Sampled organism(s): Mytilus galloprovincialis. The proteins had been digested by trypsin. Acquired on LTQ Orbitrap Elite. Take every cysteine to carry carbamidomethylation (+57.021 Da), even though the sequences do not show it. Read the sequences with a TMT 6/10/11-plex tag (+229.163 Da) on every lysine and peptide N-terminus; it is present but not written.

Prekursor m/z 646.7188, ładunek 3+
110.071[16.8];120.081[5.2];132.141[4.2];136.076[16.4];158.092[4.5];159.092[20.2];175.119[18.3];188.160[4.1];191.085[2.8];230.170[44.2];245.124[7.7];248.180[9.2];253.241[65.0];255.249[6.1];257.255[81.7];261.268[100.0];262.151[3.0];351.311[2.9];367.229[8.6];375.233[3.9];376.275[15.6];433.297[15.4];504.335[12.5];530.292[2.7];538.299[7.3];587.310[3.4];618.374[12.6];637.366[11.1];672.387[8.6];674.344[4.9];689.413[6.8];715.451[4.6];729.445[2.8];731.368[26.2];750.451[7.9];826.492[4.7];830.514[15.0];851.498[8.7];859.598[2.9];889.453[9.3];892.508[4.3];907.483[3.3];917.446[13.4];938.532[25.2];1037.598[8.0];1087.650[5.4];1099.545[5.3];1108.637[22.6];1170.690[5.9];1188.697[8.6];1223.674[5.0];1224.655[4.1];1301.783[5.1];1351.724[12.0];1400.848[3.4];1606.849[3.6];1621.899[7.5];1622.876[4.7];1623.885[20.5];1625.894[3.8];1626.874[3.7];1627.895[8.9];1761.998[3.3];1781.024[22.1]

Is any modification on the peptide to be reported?
Nope.

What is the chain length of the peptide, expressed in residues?
13 residues in total.

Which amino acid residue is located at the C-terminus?
R, arginine.

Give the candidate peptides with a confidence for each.
KQDAVSTIVYISR
Match probability: 0.99

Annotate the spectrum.
230.17 -> whole tag; 938.53 -> y8; 1108.64 -> y10; 175.12 -> y1; 136.08 -> immonium Y; 830.51 -> b3; 1351.72 -> y12; 637.37 -> y5; 851.50 -> y7; 1188.70 -> b7; 1037.60 -> y9; 750.45 -> y6; 245.12 -> y2-NH3; 538.30 -> y4; 1170.69 -> b7-H2O; 1087.65 -> b6; 1301.78 -> b8; 1223.67 -> y11; 158.09 -> y1-NH3; 375.23 -> y3; 1400.85 -> b9; 262.15 -> y2

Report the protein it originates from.
Aminopeptidase (MGAL_10B092216A, A0A8B6HNS1), residues 839 to 851.

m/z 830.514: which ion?
You are looking at b3 at m/z 830.514, which corresponds to the first 3 residues (KQD), charge 1+.

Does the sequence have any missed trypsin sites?
1, on the C-terminal side of K1.

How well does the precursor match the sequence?
The error is -0.3 ppm relative to the theoretical m/z of 646.7190.